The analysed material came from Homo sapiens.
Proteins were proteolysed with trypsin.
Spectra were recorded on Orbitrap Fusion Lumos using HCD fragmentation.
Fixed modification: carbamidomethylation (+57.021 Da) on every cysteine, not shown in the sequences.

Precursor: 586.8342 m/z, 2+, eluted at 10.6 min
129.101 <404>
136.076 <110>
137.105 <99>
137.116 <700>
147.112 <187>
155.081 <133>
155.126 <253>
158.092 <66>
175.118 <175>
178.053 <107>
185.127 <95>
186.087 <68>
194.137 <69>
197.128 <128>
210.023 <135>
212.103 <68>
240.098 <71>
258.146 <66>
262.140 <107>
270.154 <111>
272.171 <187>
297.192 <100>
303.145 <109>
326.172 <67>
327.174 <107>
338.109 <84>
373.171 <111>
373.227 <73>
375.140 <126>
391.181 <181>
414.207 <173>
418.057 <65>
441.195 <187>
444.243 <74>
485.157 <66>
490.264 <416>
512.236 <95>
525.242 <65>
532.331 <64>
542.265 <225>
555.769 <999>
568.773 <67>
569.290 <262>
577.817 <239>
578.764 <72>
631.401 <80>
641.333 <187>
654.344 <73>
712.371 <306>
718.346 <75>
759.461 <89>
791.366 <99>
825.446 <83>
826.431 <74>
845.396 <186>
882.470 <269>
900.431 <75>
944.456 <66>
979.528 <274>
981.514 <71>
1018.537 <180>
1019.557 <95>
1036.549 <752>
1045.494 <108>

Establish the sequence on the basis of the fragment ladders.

Converting the precursor at m/z 586.8342 (2+) to neutral mass gives 1171.654 Da.

Stepping through the y ions from the C-terminus, beginning from water plus a proton (19.018):
y1 155.126: +136.108 = K(+8.01)
y2 270.154: +115.028 = D
y3 327.174: +57.020 = G
y4 414.207: +87.033 = S
y5 542.265: +128.058 = Q
y6 641.333: +99.068 = V
y7 712.371: +71.038 = A
y8 825.446: +113.075 = L/I
y9 882.470: +57.024 = G
y10 979.528: +97.058 = P
y11 1036.549: +57.021 = G
Subtract the last y ion from the whole peptide (MH+): 136.11 = K(+8.01)

The b series goes from the N-terminus, and its starting value is a proton (1.007):
b? 194.137: +193.130 = a gap, left open
b? 532.331: +338.194 = a gap, left open
b? 631.401: +99.070 = V
b? 759.461: +128.060 = Q
b? 1018.537: +259.076 = a gap, left open
MH+ - H2O - last b ion: 136.11 = K(+8.01)

Spectrum assigned to K(+8)GPGLAVQSGDK(+8) (calc. 1171.653 Da). Telling L from I takes more than these masses.

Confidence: secure, 99%
Assigned peaks: y1-H2O = 137.116, y1 = 155.126, b2 = 194.137, int GPG = 212.103, y2 = 270.154, y3 = 327.174, y4 = 414.207, y10²⁺ = 490.264, y5-NH3 = 525.242, b6 = 532.331, y5 = 542.265, b7 = 631.401, y6 = 641.333, y7 = 712.371, b8 = 759.461, y8 = 825.446, y9 = 882.470, y10 = 979.528, b11 = 1018.537, y11 = 1036.549